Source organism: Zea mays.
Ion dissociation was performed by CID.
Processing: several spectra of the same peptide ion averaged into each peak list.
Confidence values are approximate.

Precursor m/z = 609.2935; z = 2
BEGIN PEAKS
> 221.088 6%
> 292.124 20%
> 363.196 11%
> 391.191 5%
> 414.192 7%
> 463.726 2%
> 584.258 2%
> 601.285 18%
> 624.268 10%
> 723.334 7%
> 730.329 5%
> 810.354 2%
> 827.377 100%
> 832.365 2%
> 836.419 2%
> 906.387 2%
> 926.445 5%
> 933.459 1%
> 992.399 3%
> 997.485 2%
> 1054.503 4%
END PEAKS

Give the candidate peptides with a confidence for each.
YGAVPEPEAER
Confidence: 0.99

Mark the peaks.
601.285	y5+
730.329	y6+
827.377	y7+
414.192	y7++
926.445	y8+
463.726	y8++
997.485	y9+
1054.503	y10+
221.088	b2+
292.124	b3+
391.191	b4+
584.258	y5-NH3+
810.354	y7-NH3+
363.196	a4+

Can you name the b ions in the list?
b2, b3 and b4.